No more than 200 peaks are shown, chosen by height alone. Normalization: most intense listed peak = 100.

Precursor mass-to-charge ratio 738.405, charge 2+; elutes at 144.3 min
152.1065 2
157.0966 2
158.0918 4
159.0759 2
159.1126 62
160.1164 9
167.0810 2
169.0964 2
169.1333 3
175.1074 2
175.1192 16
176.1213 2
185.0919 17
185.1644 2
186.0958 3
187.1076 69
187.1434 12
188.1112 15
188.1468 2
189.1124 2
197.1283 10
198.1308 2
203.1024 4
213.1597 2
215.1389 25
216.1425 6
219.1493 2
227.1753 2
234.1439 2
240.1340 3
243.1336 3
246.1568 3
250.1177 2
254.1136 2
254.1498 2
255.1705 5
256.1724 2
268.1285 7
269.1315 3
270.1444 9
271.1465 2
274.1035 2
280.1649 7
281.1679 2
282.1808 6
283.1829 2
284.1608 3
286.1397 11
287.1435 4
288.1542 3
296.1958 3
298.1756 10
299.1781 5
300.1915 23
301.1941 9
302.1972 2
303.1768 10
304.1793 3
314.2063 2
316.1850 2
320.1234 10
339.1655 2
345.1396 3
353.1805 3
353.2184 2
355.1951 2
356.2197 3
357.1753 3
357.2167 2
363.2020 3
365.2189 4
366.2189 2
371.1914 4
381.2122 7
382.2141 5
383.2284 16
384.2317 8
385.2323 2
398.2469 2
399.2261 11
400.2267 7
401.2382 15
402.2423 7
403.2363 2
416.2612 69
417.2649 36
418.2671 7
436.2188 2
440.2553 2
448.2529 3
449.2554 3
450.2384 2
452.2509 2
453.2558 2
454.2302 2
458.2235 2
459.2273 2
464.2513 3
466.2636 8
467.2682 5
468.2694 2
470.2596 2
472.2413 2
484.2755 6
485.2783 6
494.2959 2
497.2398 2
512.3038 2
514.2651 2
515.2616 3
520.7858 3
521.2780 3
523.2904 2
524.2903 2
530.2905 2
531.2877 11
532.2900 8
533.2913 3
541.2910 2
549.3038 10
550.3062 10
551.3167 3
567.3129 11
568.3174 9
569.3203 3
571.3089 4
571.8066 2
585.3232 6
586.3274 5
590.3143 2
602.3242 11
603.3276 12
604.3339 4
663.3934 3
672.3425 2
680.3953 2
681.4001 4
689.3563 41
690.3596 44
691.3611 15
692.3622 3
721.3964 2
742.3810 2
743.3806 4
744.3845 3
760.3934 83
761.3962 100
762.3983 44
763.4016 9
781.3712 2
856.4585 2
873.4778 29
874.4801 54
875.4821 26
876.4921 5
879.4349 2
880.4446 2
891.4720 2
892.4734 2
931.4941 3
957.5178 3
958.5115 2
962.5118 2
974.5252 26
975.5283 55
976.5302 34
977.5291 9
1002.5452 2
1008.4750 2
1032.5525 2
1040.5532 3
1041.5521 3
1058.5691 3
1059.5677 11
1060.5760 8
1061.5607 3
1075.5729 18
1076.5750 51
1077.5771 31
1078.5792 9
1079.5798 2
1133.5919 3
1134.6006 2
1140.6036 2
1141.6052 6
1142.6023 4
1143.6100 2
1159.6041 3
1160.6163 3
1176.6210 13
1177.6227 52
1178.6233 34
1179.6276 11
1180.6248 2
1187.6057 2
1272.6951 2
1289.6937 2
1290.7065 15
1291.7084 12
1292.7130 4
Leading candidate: no peptide assigned
Observed mass: 1474.795 Da

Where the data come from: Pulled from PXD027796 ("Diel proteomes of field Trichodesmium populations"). Sample details: organism: Trichodesmium; material: colonies of mixed morphology; setting: open ocean surface, subtropical Atlantic; extract: SDS protein extract, tryptic digest. Proteolysis: trypsin. Note that the instrument was Q Exactive HF.